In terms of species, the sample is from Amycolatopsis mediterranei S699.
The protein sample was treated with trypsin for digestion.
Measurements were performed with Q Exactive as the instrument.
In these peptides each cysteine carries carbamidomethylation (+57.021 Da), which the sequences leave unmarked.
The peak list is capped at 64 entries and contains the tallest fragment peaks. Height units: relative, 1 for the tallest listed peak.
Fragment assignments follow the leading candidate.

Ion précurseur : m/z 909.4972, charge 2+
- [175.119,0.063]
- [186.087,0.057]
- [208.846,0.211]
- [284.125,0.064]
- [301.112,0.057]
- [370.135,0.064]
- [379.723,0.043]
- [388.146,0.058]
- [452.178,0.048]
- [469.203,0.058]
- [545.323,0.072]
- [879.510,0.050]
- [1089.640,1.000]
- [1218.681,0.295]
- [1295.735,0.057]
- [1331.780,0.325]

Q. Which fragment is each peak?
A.
mz,ion
175.119,y1 +R
879.510,y8
1089.640,y10 +PL
545.323,y10^2
1218.681,y11 +E
1331.780,y12 +L
186.087,b2 +GQ
301.112,b3 +D
388.146,b4 +S
370.135,b4-18
469.203,b5-18

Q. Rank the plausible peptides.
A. GQDSVLEPLFSAGTLKR
Probability correct: 90%
Other contenders: n/a

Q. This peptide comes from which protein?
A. Sugar ABC transporter periplasmic protein (RAM_13120, A0A9R0U7X1), residues 196 to 212.

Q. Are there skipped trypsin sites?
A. 1, C-terminal to K16.